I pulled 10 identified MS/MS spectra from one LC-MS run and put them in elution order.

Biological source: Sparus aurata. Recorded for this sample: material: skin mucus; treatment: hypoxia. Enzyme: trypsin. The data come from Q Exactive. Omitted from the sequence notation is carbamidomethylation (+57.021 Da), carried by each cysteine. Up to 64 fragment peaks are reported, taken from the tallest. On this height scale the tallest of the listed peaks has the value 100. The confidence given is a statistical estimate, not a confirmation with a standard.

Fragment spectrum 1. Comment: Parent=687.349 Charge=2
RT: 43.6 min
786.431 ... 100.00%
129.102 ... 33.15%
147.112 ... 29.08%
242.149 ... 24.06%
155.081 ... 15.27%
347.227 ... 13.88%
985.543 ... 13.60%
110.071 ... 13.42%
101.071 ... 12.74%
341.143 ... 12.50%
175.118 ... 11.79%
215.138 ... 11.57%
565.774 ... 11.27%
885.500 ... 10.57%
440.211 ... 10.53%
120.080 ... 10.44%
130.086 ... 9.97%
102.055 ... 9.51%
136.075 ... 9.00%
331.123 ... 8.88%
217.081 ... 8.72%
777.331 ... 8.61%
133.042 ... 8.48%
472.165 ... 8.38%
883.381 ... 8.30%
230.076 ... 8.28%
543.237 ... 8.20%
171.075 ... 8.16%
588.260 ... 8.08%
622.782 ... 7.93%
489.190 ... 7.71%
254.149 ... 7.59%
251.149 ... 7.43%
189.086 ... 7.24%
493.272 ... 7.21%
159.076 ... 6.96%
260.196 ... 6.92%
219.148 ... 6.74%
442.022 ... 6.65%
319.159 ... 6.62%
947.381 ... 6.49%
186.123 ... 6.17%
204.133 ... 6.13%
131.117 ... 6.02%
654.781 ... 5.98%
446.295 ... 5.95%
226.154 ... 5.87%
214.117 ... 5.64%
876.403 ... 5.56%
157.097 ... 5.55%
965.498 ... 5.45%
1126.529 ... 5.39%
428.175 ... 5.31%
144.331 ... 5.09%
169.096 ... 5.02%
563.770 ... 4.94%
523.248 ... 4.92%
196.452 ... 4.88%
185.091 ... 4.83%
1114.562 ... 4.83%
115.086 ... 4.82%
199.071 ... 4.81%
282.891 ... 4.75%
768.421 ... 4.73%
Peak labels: [(147.112, "y1 +K"), (260.196, "y2 +I"), (347.227, "y3 +S"), (446.295, "y4 +V"), (786.431, "y7 +PQD"), (885.500, "y8 +V"), (1114.562, "y10 +DN"), (159.076, "b2 +AS"), (489.190, "b5 +TDN"), (588.260, "b6 +V"), (129.102, "y1-H2O"), (130.086, "y1-NH3"), (768.421, "y7-H2O"), (472.165, "b5-NH3"), (331.123, "TDN internal"), (341.143, "PQD internal"), (440.211, "VPQD internal"), (101.071, "Q immonium")]
Peptide: ASTDNVPQDVSIK (0.99)
Modifications: none | Backbone bonds with an ion: 8 of 12 | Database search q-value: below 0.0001 | Residues the ladder does not order: A1-S2, D4-N5, P7-D9

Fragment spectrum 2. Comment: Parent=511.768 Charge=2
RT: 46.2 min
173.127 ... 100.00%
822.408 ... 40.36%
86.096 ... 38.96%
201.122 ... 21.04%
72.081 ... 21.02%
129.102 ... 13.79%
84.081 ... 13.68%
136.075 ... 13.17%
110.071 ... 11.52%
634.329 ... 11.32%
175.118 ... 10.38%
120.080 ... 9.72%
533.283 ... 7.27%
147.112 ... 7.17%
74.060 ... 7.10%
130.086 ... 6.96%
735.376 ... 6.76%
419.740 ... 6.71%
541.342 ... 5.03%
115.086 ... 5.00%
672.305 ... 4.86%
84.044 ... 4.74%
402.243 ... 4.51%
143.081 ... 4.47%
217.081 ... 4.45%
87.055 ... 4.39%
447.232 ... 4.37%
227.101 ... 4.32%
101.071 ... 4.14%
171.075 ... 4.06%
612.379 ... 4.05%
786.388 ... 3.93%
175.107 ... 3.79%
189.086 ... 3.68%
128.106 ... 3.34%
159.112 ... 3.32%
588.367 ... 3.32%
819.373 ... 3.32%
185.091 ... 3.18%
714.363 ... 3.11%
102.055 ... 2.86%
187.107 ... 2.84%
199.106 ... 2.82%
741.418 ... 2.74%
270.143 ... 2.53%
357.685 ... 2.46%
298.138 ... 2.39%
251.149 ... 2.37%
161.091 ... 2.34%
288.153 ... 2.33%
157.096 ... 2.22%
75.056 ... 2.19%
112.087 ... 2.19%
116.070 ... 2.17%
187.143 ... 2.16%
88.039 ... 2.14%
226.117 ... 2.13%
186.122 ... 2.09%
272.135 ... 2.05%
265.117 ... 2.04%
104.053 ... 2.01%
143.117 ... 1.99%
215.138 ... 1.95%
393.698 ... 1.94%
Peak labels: [(175.118, "y1 +R"), (402.243, "y3 +LN"), (533.283, "y4 +M"), (634.329, "y5 +T"), (735.376, "y6 +T"), (822.408, "y7 +S"), (201.122, "b2 +SI"), (288.153, "b3 +S"), (272.135, "y2-NH3"), (270.143, "b3-H2O"), (173.127, "a2"), (161.091, "ST-CO internal"), (171.075, "ST-H2O internal"), (189.086, "ST internal"), (74.060, "T immonium"), (86.096, "L/I immonium"), (87.055, "N immonium"), (104.053, "M immonium"), (112.087, "R-NH3 immonium")]
Peptide: SISTTMLNR (0.99)
Modifications: none | Backbone bonds with an ion: 6 of 8 | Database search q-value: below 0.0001 | Residues the ladder does not order: S1-I2, L7-N8

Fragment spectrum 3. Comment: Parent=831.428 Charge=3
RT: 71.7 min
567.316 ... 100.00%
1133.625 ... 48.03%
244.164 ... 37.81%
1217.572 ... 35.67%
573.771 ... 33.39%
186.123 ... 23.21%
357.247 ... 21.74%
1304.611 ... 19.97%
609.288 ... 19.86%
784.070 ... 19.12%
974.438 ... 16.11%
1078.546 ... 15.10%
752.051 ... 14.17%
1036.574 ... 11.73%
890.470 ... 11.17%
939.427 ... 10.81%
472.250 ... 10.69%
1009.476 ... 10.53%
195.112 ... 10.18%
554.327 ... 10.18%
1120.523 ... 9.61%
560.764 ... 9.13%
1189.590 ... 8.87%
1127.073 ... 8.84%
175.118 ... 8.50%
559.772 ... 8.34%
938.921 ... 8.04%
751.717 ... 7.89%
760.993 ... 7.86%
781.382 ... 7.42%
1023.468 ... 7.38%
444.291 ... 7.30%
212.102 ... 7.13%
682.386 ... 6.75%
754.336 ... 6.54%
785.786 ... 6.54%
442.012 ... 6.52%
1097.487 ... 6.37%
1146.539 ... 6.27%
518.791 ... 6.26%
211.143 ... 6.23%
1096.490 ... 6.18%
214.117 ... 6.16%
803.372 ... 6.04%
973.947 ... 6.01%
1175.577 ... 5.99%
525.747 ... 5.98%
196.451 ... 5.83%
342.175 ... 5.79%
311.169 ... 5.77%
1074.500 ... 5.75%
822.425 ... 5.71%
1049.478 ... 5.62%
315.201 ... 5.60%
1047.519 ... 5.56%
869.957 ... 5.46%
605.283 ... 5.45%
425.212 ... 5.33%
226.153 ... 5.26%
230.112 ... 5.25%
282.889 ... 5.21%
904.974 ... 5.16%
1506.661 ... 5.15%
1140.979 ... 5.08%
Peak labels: [(244.164, "y2 +PK"), (315.201, "y3 +A"), (554.327, "y6 +PAA"), (682.386, "y8 +GA"), (1036.574, "y12"), (518.791, "y12++"), (1133.625, "y13 +P"), (567.316, "y13++"), (904.974, "y20++"), (1078.546, "y23++ +PSY"), (1127.073, "y24++ +P"), (751.717, "y24+++"), (784.070, "y25+++ +P"), (226.153, "y2-H2O"), (214.117, "AAA internal"), (311.169, "APAA internal"), (605.283, "PAPMHA internal"), (752.051, "y24+++ iso1")]
Peptide: AAPPPSYAPAPMHAPPSAVGAPAAAPK (0.90)
Modifications: none | Backbone bonds with an ion: 10 of 26 | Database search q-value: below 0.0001 | Residues the ladder does not order: P5-Y7, A8-A14, P16-V19, G20-A21, P22-A24, P26-K27

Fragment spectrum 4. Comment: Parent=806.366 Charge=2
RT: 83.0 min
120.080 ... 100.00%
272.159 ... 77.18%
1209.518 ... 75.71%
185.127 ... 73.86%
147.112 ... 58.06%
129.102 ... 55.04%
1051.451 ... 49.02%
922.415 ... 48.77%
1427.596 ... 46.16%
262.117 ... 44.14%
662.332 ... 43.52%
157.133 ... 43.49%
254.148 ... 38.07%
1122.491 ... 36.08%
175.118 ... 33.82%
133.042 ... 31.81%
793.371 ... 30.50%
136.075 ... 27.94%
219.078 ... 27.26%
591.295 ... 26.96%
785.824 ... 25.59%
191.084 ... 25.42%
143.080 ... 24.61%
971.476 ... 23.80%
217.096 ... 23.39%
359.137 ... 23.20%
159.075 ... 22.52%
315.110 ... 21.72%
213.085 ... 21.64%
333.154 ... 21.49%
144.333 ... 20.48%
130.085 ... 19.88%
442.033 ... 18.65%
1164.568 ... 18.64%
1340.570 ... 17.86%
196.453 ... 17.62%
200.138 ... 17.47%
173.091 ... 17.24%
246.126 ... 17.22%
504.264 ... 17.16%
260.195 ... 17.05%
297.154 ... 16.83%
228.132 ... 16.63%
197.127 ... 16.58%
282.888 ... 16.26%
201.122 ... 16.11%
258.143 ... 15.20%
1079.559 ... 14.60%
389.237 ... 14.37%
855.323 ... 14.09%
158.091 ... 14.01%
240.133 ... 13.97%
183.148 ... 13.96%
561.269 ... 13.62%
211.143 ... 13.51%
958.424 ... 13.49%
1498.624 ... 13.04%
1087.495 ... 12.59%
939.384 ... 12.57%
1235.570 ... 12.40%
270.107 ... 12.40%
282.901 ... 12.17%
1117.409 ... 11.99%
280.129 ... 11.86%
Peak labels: [(147.112, "y1 +K"), (260.195, "y2 +L"), (389.237, "y3 +E"), (504.264, "y4 +D"), (591.295, "y5 +S"), (662.332, "y6 +A"), (793.371, "y7 +M"), (922.415, "y8 +E"), (1051.451, "y9 +E"), (1122.491, "y10 +A"), (1209.518, "y11 +S"), (1340.570, "y12 +M"), (1427.596, "y13 +S"), (1498.624, "y14 +A"), (185.127, "b2 +IA"), (272.159, "b3 +S"), (561.269, "b6 +MSA"), (129.102, "y1-H2O"), (130.085, "y1-NH3"), (254.148, "b3-H2O"), (157.133, "a2"), (159.075, "AS internal"), (191.084, "SM-CO internal"), (219.078, "SM internal")]
Peptide: IASMSAEEMASDELK (0.99)
Modifications: none | Backbone bonds with an ion: 14 of 14 | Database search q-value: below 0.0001 | Residues the ladder does not order: none

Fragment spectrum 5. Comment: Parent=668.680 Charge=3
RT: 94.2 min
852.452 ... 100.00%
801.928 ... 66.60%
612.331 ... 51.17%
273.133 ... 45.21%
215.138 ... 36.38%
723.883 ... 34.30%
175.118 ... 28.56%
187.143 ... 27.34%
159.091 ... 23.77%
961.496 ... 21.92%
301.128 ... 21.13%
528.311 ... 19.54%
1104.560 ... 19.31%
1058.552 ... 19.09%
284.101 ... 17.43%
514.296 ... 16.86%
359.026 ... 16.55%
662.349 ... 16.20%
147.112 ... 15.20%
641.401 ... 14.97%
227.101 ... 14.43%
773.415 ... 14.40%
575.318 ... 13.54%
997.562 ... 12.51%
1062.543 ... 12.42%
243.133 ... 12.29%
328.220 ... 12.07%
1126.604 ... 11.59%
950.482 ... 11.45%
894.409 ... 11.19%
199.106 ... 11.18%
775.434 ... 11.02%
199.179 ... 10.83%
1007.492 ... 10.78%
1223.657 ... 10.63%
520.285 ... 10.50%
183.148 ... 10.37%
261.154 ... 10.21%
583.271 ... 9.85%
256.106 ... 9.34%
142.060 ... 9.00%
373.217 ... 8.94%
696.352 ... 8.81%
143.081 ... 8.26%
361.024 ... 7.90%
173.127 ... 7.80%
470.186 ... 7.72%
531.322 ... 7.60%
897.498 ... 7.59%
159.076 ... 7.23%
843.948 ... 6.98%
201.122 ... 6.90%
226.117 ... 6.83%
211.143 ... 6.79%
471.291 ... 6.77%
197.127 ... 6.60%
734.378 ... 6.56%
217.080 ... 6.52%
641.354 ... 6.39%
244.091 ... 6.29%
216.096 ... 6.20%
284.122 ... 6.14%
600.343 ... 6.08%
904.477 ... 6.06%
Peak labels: [(175.118, "y1 +R"), (531.322, "y5"), (1104.560, "y10"), (723.883, "y13++ +SVR"), (773.415, "y14++ +V"), (801.928, "y15++ +G"), (852.452, "y16++ +T"), (301.128, "b2 +NW"), (514.296, "y5-NH3"), (284.101, "b2-NH3"), (273.133, "a2"), (159.091, "W immonium")]
Peptide: NWTGVSVRPPSYEGTVVR (0.90)
Modifications: none | Backbone bonds with an ion: 7 of 17 | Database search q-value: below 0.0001 | Residues the ladder does not order: N1-W2, S6-R8, P9-E13, G14-V17
Likely interfering peptide: GAFTGEISPAM(+15.99)IK (2+), giving y1 147.112, y5 575.318, y6 662.349, y7 775.434, y8 904.477, y9 961.496, y10 1062.543

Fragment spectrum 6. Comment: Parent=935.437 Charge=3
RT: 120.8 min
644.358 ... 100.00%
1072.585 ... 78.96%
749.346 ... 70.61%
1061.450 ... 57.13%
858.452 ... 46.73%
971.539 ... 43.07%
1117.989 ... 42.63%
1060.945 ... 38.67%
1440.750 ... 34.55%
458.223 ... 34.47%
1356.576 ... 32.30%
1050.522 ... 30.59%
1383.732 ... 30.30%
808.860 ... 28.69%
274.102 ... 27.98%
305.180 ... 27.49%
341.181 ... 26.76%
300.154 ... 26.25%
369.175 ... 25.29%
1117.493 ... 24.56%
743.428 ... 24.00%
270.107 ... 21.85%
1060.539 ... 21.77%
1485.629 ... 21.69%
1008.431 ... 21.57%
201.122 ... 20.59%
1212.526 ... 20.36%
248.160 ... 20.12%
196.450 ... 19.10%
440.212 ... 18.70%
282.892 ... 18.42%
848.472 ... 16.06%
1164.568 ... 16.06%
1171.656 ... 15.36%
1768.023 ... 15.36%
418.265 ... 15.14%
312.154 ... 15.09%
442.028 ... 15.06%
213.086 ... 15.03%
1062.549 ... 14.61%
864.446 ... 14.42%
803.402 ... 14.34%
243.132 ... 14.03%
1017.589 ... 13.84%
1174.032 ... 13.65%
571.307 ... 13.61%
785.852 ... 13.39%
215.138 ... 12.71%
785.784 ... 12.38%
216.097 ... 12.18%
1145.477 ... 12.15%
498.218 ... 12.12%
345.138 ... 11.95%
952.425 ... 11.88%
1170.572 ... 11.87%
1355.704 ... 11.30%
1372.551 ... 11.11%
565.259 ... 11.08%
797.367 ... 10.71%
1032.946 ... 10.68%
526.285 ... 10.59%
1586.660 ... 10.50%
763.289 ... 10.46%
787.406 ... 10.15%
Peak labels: [(248.160, "y2 +TK"), (565.259, "y5 +GME"), (749.346, "y7 +PS"), (1008.431, "y10 +GSD"), (1145.477, "y11 +H"), (1356.576, "y13 +PN"), (1485.629, "y14 +E"), (1586.660, "y15 +T"), (952.425, "y18++ +FGL"), (1060.945, "y20++ +GC"), (1117.493, "y21++ +L"), (1174.032, "y22++ +I"), (458.223, "b5"), (571.307, "b6 +I"), (440.212, "b5-H2O"), (216.097, "ASG internal"), (274.102, "SGE internal"), (300.154, "GEI internal"), (345.138, "ASGE internal"), (1061.450, "y20++ iso1"), (1117.989, "y21++ iso1")]
Peptide: LASGEILGCFGLTEPNHGSDPSGMETK (0.90)
Modifications: only the fixed ones | Backbone bonds with an ion: 12 of 26 | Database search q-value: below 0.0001 | Residues the ladder does not order: L1-E5, G8-C9, F10-L12, P15-N16, G18-D20, P21-S22, G23-E25, T26-K27

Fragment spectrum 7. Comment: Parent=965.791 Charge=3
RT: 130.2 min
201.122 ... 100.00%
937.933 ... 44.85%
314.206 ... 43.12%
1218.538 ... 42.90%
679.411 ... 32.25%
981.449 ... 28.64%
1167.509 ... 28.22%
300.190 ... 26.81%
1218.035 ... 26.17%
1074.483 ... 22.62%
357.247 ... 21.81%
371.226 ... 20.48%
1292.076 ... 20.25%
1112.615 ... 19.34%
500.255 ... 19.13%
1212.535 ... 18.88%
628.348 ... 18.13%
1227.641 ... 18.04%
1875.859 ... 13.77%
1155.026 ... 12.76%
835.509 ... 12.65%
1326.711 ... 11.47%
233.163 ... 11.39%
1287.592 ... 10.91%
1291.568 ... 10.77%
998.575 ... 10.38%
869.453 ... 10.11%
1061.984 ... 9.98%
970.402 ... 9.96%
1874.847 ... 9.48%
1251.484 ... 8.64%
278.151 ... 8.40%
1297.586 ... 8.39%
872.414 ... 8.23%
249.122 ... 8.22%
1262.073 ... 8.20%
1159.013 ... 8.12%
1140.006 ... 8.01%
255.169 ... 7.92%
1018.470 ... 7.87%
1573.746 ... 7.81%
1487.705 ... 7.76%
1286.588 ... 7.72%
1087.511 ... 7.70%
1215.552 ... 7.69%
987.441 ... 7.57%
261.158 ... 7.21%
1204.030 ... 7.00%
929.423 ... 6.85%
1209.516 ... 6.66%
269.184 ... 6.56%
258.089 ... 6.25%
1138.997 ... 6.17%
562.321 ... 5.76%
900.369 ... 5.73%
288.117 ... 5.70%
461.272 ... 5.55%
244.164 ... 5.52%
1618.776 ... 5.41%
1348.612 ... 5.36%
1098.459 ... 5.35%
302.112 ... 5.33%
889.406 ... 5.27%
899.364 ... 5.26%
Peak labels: [(357.247, "y3 +PLK"), (679.411, "y6 +PPQ"), (835.509, "y7 +R"), (998.575, "y8 +Y"), (1112.615, "y9 +N"), (1227.641, "y10 +D"), (1326.711, "y11 +V"), (889.406, "y14++ +CCM"), (1874.847, "y15 +P"), (937.933, "y15++"), (981.449, "y16++ +S"), (1074.483, "y18++ +GE"), (1138.997, "y19++ +E"), (1167.509, "y20++ +G"), (1218.035, "y21++ +T"), (1291.568, "y22++ +F"), (201.122, "b2 +SL"), (314.206, "b3 +L"), (461.272, "b4 +F"), (562.321, "b5 +T"), (929.423, "y15-NH3++"), (1209.516, "y21-NH3++"), (233.163, "LF-CO internal"), (249.122, "FT internal"), (258.089, "PC internal"), (261.158, "LF internal"), (288.117, "TGE internal"), (1218.538, "y21++ iso1"), (1292.076, "y22++ iso1"), (1875.859, "y15 iso1")]
Peptide: SLLFTGEGESPCCMVDNYRPPQPLK (0.99)
Modifications: only the fixed ones | Backbone bonds with an ion: 16 of 24 | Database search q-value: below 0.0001 | Residues the ladder does not order: S1-L2, G8-E9, C12-M14, P20-Q22, P23-K25

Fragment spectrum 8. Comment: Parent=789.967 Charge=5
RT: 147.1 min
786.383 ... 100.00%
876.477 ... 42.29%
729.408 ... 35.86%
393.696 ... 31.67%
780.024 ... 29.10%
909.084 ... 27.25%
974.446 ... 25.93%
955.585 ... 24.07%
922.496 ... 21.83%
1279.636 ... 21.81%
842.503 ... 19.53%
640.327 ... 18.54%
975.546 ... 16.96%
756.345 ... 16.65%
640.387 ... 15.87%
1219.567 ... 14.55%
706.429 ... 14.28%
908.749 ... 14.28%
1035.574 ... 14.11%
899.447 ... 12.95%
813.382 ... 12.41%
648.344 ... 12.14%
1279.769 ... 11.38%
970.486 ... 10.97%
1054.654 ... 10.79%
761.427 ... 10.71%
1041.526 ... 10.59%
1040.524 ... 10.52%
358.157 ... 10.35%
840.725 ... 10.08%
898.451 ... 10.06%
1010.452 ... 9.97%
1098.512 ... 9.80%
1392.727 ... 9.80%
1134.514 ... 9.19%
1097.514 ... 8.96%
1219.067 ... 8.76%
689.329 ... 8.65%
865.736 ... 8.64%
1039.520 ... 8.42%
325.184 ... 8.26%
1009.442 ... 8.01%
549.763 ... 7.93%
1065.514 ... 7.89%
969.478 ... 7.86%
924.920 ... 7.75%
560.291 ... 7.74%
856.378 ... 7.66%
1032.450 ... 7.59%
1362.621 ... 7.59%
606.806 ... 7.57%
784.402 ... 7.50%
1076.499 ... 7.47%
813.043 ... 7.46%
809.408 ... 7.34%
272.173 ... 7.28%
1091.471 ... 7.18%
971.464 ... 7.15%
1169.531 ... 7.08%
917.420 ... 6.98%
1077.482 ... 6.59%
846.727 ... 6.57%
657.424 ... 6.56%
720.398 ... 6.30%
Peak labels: [(560.291, "y4"), (689.329, "y5 +E"), (786.383, "y6 +P"), (393.696, "y6++"), (917.420, "y7 +M"), (974.446, "y8 +G"), (924.920, "b16++"), (1076.499, "b19++ +VGF"), (756.345, "b20+++ +D"), (1169.531, "b21++ +A"), (780.024, "b21+++"), (1219.067, "b22++ +V"), (813.043, "b22+++"), (846.727, "b23+++ +T"), (865.736, "b24+++ +G"), (1362.621, "b25++ +E"), (908.749, "b25+++"), (1010.452, "b28+++ +FTG"), (813.382, "b22+++ iso1"), (909.084, "b25+++ iso1"), (1219.567, "b22++ iso1")]
Peptide: DRPEISSPSDFEHTIHVGFDAVTGEFTGMPEQWAR (0.90)
Modifications: none | Backbone bonds with an ion: 13 of 34 | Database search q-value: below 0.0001 | Residues the ladder does not order: D1-H16, V17-F19, F26-T27, Q32-R35

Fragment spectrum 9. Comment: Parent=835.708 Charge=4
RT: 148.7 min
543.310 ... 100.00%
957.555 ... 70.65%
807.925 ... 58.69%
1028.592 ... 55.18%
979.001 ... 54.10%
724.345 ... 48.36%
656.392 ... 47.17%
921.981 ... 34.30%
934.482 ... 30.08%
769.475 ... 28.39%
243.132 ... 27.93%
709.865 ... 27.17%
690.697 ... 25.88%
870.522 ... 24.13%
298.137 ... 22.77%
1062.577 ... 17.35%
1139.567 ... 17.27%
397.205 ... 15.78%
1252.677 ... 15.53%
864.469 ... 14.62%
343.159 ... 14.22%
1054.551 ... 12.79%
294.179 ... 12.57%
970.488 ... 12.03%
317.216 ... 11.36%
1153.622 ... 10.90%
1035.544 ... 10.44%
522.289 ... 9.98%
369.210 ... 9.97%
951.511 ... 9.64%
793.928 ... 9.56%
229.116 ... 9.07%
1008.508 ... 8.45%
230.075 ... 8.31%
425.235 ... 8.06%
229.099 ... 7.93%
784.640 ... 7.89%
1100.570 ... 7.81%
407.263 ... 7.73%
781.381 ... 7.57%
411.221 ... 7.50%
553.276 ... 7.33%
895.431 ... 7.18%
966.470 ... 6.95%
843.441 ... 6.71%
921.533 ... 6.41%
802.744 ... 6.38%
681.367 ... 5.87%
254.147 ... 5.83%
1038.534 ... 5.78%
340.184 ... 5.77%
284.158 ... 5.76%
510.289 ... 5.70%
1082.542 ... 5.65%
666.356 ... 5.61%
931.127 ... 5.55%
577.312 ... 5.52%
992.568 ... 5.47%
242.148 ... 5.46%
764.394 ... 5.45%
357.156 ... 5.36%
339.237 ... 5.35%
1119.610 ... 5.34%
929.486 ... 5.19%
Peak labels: [(317.216, "y3 +AVK"), (543.310, "y5 +PE"), (656.392, "y6 +L"), (769.475, "y7 +L"), (870.522, "y8 +T"), (957.555, "y9 +S"), (1028.592, "y10 +A"), (243.132, "b2 +LE"), (340.184, "b3 +P"), (966.470, "b9"), (254.147, "GPV internal"), (294.179, "PPV internal"), (298.137, "PEA internal"), (339.237, "PLK internal"), (343.159, "LDN internal"), (357.156, "PMAG internal"), (397.205, "PEAV internal"), (407.263, "PPVL internal"), (411.221, "LPEA internal"), (425.235, "PVLD internal"), (522.289, "PPVLD internal"), (553.276, "PMAGPV internal")]
Peptide: LEPPVLDSDPLKPMAGPVLDNLASTLLPEAVK (0.90)
Modifications: none | Backbone bonds with an ion: 10 of 31 | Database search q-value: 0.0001 | Residues the ladder does not order: L1-E2, P4-D9, P10-L22, P28-E29, A30-K32

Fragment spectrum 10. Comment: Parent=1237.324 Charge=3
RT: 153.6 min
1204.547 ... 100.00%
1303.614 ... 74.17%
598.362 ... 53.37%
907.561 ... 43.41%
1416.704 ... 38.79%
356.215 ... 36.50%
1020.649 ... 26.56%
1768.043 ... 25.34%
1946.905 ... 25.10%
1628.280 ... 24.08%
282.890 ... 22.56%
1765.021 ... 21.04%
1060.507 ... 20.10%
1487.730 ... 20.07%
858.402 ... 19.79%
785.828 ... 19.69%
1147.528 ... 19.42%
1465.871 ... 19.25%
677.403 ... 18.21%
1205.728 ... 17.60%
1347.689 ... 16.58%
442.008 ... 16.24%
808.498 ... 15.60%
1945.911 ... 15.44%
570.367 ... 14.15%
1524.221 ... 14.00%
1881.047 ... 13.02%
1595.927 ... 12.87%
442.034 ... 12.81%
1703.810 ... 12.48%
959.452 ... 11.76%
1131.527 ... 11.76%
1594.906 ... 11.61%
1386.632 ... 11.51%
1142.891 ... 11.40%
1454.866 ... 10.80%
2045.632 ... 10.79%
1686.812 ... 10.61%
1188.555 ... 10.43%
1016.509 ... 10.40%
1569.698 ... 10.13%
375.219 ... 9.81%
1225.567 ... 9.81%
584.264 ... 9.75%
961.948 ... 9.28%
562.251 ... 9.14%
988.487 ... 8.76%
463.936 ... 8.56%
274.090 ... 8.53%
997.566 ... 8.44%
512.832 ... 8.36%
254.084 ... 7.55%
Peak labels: [(858.402, "y7"), (959.452, "y8 +T"), (1060.507, "y9 +T"), (1147.528, "y10 +S"), (1204.547, "y11 +G"), (1303.614, "y12 +V"), (1416.704, "y13 +I"), (1487.730, "y14 +A"), (1945.911, "y18"), (598.362, "b5"), (808.498, "b7 +PL"), (907.561, "b8 +V"), (1020.649, "b9 +I"), (1205.728, "b11 +GQ"), (1465.871, "b13 +FL"), (1594.906, "b14 +E"), (1765.021, "b16 +AV"), (677.403, "b6-H2O"), (570.367, "a5"), (1946.905, "y18 iso1")]
Peptide: RIQSIPLVIGQFLEAVDQNTAIVGSTTGSNYYVR (0.90)
Modifications: none | Backbone bonds with an ion: 16 of 33 | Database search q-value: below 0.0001 | Residues the ladder does not order: R1-I5, P6-L7, G10-Q11, F12-L13, A15-V16, D17-T20, G28-R34